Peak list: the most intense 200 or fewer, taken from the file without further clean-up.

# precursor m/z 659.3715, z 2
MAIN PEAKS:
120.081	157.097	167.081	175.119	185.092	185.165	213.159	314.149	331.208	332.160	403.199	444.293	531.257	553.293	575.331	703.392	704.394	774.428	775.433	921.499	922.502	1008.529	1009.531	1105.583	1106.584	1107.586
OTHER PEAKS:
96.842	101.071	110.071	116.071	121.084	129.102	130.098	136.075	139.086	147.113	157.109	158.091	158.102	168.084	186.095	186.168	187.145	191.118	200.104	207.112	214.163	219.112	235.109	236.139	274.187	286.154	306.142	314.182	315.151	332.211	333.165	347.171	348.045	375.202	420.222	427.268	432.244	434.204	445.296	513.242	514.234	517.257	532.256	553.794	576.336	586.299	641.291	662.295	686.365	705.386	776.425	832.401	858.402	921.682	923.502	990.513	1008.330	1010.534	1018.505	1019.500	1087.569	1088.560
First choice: VIPSFAQMLGVR
Estimated confidence: 0.99
Modifications: none
Calculated monoisotopic mass: 1316.7275 Da
Intensity explained: 94%
Bond coverage: 10 of 11
Species: Helicobacter pylori
Assignments: y1 (175.119), y2 (274.187), y3 (331.208), y4 (444.293), y5 (575.331), y6 (703.392), y7 (774.428), y8 (921.499), y9 (1008.529), y10 (1105.583), y10++ (553.293), b2 (213.159), y1-H2O (157.109), y1-NH3 (158.091), y3-NH3 (314.182), y4-NH3 (427.268), y6-NH3 (686.365), y9-H2O (990.513), y10-H2O (1087.569), y10-NH3 (1088.560), a2 (185.165), internal GV-CO (129.102), internal GV (157.097), internal PS-H2O (167.081), internal PS (185.092), internal FA-CO (191.118), internal AQ (200.104), internal SF-CO (207.112), internal FA (219.112), internal SF (235.109), internal SFA (306.142), internal PSF-H2O (314.149), internal PSF (332.160), internal FAQ (347.171), internal PSFA (403.199), internal SFAQ (434.204), internal PSFAQ (531.257), internal PSFAQM (662.295), Imm-Q (101.071), Imm-F (120.081), Imm-F M+1 (121.084), internal GV M+1 (158.102), internal PS-H2O M+1 (168.084), internal PS M+1 (186.095), a2 M+1 (186.168), b2 M+1 (214.163), internal PSF-H2O M+1 (315.151), y3 M+1 (332.211), internal PSF M+1 (333.165), y4 M+1 (445.296), internal PSFAQ M+1 (532.256), y10++ M+1 (553.794), y5 M+1 (576.336), y6 M+1 (704.394), y7 M+1 (775.433), y8 M+1 (922.502), y8 M+2 (923.502), y9 M+1 (1009.531), y9 M+2 (1010.534), y10 M+1 (1106.584), y10 M+2 (1107.586)

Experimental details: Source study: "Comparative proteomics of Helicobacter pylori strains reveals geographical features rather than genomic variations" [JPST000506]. Recorded for this sample: organism: Helicobacter pylori. The peptides result from digestion with trypsin.